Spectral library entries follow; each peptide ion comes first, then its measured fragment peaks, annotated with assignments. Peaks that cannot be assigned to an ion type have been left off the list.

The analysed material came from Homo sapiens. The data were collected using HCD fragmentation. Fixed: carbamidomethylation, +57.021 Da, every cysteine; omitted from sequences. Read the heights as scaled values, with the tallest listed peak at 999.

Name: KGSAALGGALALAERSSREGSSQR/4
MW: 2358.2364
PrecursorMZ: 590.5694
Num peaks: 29
169.097 34 b2-NH3
175.120 156 y1
198.088 80 internal-SQ-H2O
216.099 29 internal-SQ
287.136 76 internal-GSAA
383.864 104 y10+++
534.268 84 y5
566.784 34 y10-NH3++
586.068 143 precursor-H2O++++
586.316 518 precursor-NH3++++
586.564 553 precursor-NH3++++ isotope
592.310 82 y17+++
611.322 332 y18+++
611.655 452 y18+++ isotope
649.015 391 y19+++
663.303 37 y6
666.820 96 y12-NH3++
672.694 405 y20+++
696.373 252 y21+++
713.396 77 b9
723.367 165 y13-NH3++
725.384 301 y22+++
744.392 999 y23+++
758.878 168 y14-NH3++
767.393 67 y14++
815.425 31 y15-NH3++
907.966 180 y18-NH3++
916.476 166 y18++
973.018 38 y19++
Probability correct: 99%

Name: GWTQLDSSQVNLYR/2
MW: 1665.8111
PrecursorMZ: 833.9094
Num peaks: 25
158.092 27 y1-NH3
175.119 147 y1
212.102 43 internal-TQ-H2O
216.113 169 a2
230.113 369 internal-TQ
244.108 406 b2
327.145 46 b3-H2O
338.182 222 y2
345.152 57 b3
451.264 60 y3
455.203 85 b4-H2O
458.226 49 internal-TQLD
565.309 243 y4
653.333 56 y11-NH3++
664.373 143 y5
703.363 61 y12-H2O++
703.849 58 y12-NH3++
792.433 176 y6
879.463 266 y7
966.508 548 y8
1081.528 999 y9
1194.613 659 y10
1322.663 83 y11
1323.667 83 y11 isotope
1423.693 66 y12
Probability correct: 99%

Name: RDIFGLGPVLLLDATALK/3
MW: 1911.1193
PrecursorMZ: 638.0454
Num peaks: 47
120.081 44 immonium F
127.086 30 internal-GP-CO
129.102 44 y1-H2O
130.086 32 y1-NH3
147.112 66 y1
155.081 71 internal-GP
169.133 228 internal-PV-CO
173.092 23 internal-AT
197.128 68 internal-PV
199.180 112 internal-LL-CO
227.175 50 internal-LL
254.149 48 internal-GPV
260.196 79 y2
272.135 14 b2
300.155 23 internal-LDA
310.211 58 internal-PVL
331.232 74 y3
351.700 25 b6++
357.213 14 y7-H2O++
359.154 53 internal-DATA
366.215 29 y7++
380.209 60 b7++
423.296 14 internal-PVLL
428.734 77 b8++
432.280 86 y4
469.266 38 b9-H2O++
478.269 98 b9++
503.317 182 y5
532.285 48 b4
534.810 44 b10++
577.357 57 y11++
589.307 243 b5
591.353 25 b11++
618.343 394 y6
674.395 121 a6
702.390 306 b6
731.425 733 y7
759.411 999 b7
844.510 554 y8
927.537 202 a9
955.533 592 b9
957.592 391 y9
1040.625 87 a10
1056.667 60 y10
1068.616 250 b10
1153.713 42 y11
1181.696 61 b11
Probability correct: 99%

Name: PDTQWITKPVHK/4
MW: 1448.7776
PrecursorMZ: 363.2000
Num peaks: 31
110.072 331 immonium H
129.103 999 y1-H2O
130.087 120 y1-NH3
147.114 145 y1
159.093 644 immonium W
185.093 139 a2
187.145 107 internal-IT-CO
189.088 55 internal-DT-CO
199.072 47 internal-DT-H2O
212.141 91 internal-TK-H2O
213.088 350 b2
215.140 42 internal-IT
217.082 76 internal-DT
230.116 36 internal-TQ
230.151 123 internal-TK
237.136 70 internal-VH
266.162 334 y2-H2O
284.173 260 y2
296.125 119 b3-H2O
314.137 203 b3
334.188 222 internal-PVH
355.225 73 y6++
383.245 25 y3
424.186 80 b4-H2O
442.196 122 b4
462.286 251 y4-H2O
480.296 578 y4
600.281 23 a5
608.392 76 y5
628.275 39 b5
709.443 154 y6
Probability correct: 90%

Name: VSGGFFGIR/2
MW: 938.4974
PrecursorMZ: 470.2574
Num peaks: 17
120.081 344 immonium F
143.118 74 internal-GI-CO
158.093 35 y1-NH3
159.113 374 a2
171.114 24 internal-GI
175.119 162 y1
187.108 218 b2
271.178 63 y2-NH3
328.199 22 y3-NH3
345.225 98 y3
475.266 25 y4-NH3
492.295 198 y4
639.365 105 y5
696.387 173 y6
753.406 999 y7
822.433 34 y8-H2O
840.438 982 y8
Probability correct: 99%

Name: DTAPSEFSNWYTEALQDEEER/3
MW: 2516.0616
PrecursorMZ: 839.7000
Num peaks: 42
120.082 132 immonium F
136.077 365 immonium Y
157.135 81 internal-AL-CO
158.094 39 y1-NH3
159.093 277 immonium W
167.083 79 internal-PS-H2O
175.120 318 y1
185.093 85 internal-PS
185.130 75 internal-AL
189.088 106 a2
199.073 999 b2-H2O
203.105 37 internal-TE-CO
213.088 36 internal-TE-H2O
217.083 138 b2
231.099 143 internal-TE
242.151 45 internal-LQ
244.093 45 internal-QD
270.110 437 b3-H2O
296.126 125 internal-PSE-H2O
302.136 102 internal-TEA
304.164 370 y2
314.137 124 internal-PSE
394.165 102 y6-H2O++
415.195 33 y3-H2O
433.208 254 y3
461.207 102 internal-PSEF
544.235 142 y4-H2O
562.250 431 y4
583.240 76 b6-H2O
662.278 35 internal-PSEFSN
677.276 723 y5
730.311 35 b7-H2O
787.323 252 y6-H2O
788.316 407 y6-NH3
805.335 627 y6
918.422 553 y7
989.456 348 y8
1118.494 192 y9
1135.479 42 b10
1219.551 239 y10
1364.611 35 y11-H2O
1382.631 76 y11
Probability correct: 99%